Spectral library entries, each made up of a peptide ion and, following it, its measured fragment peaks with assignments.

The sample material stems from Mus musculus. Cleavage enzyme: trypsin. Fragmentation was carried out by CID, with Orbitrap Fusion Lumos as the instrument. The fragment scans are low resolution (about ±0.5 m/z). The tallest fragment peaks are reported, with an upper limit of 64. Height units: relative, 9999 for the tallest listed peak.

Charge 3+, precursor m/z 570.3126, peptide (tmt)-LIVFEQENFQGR
(878.40; 1709) y_7+
(861.35; 1219)
(832.40; 1161) b_5+ isotope
(831.50; 3425) b_5+
(751.35; 1495) y_6+ isotope
(750.31; 3330) y_6+
(733.30; 1246)
(703.42; 1778) b_4+ isotope
(702.44; 5605) b_4+
(675.53; 6913) b_9++
(658.28; 1861)
(622.25; 1493) y_5+ isotope
(621.28; 5307) y_5+
(618.41; 1301)
(604.28; 1127) y_5-NH3+
(601.61; 981)
(561.38; 8515)
(559.92; 1534)
(558.78; 4724)
(557.55; 1108)
(556.30; 3676) b_3+ isotope
(555.34; 8871) b_3+
(554.35; 1155)
(553.29; 3457)
(552.30; 7436)
(550.04; 1349)
(548.88; 3776)
(548.18; 3647)
(547.57; 1110)
(545.28; 1659)
(544.66; 3667) b_7++
(542.25; 9999)
(539.39; 1389)
(538.36; 1476)
(536.12; 1263)
(535.23; 1207)
(526.34; 2218)
(525.40; 1076)
(520.86; 1781)
(513.31; 1680)
(507.27; 3049) y_4+
(504.17; 1937) y_8++
(486.38; 1727)
(480.28; 1316) b_6++
(477.33; 1193)
(473.31; 1554)
(464.29; 1667)
(457.17; 4853)
(456.27; 1802) b_2+
(455.26; 1402)
(442.33; 2119)
(440.23; 1090)
(439.58; 1719)
(431.31; 1249)
(430.57; 1647)
(416.33; 3662)
(400.24; 2109)
(376.27; 6855)
(360.14; 2414) y_3+
(351.75; 1396)
(343.21; 1200) b_1+
(277.10; 1254)
(232.13; 2152) y_2+
(230.12; 1141)
Match confidence: very high, 99%